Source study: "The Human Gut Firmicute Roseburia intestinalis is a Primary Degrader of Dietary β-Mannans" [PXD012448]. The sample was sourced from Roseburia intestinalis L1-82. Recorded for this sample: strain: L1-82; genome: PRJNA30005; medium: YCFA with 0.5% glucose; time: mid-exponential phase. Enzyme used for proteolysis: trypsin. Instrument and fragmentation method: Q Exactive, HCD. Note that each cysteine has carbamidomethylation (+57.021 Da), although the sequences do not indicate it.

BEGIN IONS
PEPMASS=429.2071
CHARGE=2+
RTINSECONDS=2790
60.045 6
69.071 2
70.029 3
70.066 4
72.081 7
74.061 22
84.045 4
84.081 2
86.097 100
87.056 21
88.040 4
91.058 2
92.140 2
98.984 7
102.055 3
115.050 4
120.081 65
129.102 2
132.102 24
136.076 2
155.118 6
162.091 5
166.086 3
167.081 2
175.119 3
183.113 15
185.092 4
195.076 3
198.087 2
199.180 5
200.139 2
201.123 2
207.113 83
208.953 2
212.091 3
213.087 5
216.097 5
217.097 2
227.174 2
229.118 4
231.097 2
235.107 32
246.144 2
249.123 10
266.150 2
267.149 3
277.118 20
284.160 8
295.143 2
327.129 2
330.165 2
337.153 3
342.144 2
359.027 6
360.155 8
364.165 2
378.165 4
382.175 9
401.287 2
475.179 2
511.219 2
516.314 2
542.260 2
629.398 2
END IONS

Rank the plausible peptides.
SFFETNL
How sure: 0.99

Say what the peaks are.
a1 at 60.05 | imm. T at 74.06 | imm. E-H2O at 84.05 | imm. L/I at 86.10 | imm. N at 87.06 | imm. E at 102.06 | imm. F at 120.08 | y1 at 132.10 | internal TN-H2O at 198.09 | a2 at 207.11 | internal ET-H2O at 213.09 | internal TN at 216.10 | b2-H2O at 217.10 | y2-NH3 at 229.12 | internal ET at 231.10 | b2 at 235.11 | y2 at 246.14 | internal FE-CO at 249.12 | internal FF-CO at 267.15 | internal FE at 277.12 | internal FF at 295.14 | y3-NH3 at 330.17 | internal FET-H2O at 360.16 | b3-H2O at 364.17 | internal FET at 378.17 | b3 at 382.18 | b4 at 511.22

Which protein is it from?
Phosphocarrier protein HPr (ptsH_2, C7GD81), residues 79 to 85.

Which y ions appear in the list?
y1 and y2.

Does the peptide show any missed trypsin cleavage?
None were missed.